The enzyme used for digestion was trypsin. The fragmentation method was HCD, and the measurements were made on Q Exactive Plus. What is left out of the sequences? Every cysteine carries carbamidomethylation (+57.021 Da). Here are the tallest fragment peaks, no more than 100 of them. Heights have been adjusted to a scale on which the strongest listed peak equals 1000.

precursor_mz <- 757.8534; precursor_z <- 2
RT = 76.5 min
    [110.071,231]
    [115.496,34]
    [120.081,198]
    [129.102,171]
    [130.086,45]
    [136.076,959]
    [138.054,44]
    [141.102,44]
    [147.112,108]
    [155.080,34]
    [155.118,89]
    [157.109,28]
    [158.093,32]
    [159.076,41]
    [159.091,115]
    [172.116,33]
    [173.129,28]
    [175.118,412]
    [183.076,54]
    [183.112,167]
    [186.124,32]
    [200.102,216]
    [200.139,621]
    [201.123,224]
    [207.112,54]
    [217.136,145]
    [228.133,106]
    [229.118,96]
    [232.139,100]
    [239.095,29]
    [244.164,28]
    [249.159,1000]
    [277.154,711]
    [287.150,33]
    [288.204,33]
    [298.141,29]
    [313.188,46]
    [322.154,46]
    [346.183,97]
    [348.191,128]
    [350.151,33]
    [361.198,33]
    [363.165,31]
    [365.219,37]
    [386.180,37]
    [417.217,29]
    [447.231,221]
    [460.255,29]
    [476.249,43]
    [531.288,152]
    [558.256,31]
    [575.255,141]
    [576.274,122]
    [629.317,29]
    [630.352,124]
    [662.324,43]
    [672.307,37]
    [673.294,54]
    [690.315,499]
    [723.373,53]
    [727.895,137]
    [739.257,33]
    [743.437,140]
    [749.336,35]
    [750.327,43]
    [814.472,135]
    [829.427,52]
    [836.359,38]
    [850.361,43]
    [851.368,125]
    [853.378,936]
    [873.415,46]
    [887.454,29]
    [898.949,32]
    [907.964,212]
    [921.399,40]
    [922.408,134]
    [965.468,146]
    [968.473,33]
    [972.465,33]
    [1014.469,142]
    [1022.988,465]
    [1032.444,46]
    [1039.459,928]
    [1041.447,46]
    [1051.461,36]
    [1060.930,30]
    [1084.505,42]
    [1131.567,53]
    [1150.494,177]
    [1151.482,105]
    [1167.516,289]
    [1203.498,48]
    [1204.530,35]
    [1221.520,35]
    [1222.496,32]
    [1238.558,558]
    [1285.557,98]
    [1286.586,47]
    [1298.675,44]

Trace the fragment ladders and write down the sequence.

For the precursor at m/z 757.8534 in charge state 2+, the neutral mass is 1513.692 Da.

y series, C-terminal end first, starting from the mass of water plus a proton (19.018):
y1 175.118: +156.100 = R
y2 232.139: +57.021 = G
y3 346.183: +114.044 = N
y4 447.231: +101.048 = T
y5 576.274: +129.043 = E
y6 690.315: +114.041 = N
y7 853.378: +163.063 = Y
y8 1039.459: +186.081 = W
y9 1167.516: +128.057 = Q
y10 1238.558: +71.042 = A
From the last y ion up to MH+: 276.14 = a gap consistent with L/I + Y

The b ladder begins at 1.007 (a proton) and is read from the N-terminus:
b2 277.154: +276.147 = a gap consistent with L/I + Y
b3 348.191: +71.037 = A
b4 476.249: +128.058 = Q
b5 662.324: +186.075 = W

These singly charged ions give only part of the sequence: [gap 276.147]AQWYNETNGR.

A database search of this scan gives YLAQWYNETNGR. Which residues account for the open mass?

276.147 = YL (calculated 276.147)
Its calculated mass is 1513.695 Da, and the precursor gives 1513.692.

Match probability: 99%
Assigned peaks: 249.159 -> a2, 136.076 -> imm(Y), 853.378 -> y7, 1039.459 -> y8, 277.154 -> b2, 1238.558 -> y10, 690.315 -> y6, 175.118 -> y1, 1167.516 -> y9, 447.231 -> y4, 200.102 -> internal AQ, 1150.494 -> y9-NH3, 575.255 -> y9-H2O²⁺, 922.408 -> b7-NH3, 348.191 -> b3, 576.274 -> y5, 159.091 -> imm(W), 232.139 -> y2, 346.183 -> y3, 673.294 -> y6-NH3, 313.188 -> internal LAQ, 322.154 -> internal WY-CO, 476.249 -> b4, 662.324 -> b5, 836.359 -> y7-NH3, 386.180 -> internal AQW, 672.307 -> y6-H2O, 749.336 -> parent-NH3²⁺, 1221.520 -> y10-NH3, 350.151 -> internal WY, 158.093 -> y1-NH3, 558.256 -> y5-H2O, 157.109 -> y1-H2O